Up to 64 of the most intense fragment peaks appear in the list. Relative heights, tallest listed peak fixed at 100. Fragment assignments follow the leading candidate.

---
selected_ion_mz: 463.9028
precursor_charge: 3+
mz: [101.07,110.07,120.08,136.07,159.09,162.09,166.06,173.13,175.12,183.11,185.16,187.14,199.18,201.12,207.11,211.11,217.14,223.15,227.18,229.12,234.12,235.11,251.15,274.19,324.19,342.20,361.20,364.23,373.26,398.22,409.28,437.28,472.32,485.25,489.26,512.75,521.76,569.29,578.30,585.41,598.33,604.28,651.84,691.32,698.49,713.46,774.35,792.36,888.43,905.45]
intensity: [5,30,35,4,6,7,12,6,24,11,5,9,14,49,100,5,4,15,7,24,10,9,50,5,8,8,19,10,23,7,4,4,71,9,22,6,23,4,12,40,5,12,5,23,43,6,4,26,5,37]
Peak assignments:
175.12	y1
361.20	y2
489.26	y3
604.28	y4
691.32	y5
792.36	y6
905.45	y7
521.76	y8^2+
578.30	y9^2+
651.84	y10^2+
235.11	b2
485.25	b4
598.33	b5
774.35	y6-H2O
888.43	y7-NH3
512.75	y8-H2O^2+
569.29	y9-H2O^2+
234.12	b4-H2O^2+
207.11	a2
223.15	internal LH-CO
251.15	internal LH
364.23	internal LHL
398.22	internal FLH
101.07	immonium Q
110.07	immonium H
120.08	immonium F
159.09	immonium W
Peptide matches: {"SFLHLTSDQWR": "99%"}
Molecular formula: C63H92N18O18; Calculated mass: 1388.6837 Da; Matched intensity: 58%; Backbone bonds with an ion: 10 of 10; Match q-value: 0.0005; Residues the ladder does not order: none

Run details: The sample was sourced from Mus musculus. Sample conditions: material: brain. Enzyme used for proteolysis: trypsin. Acquisition instrument: Q Exactive.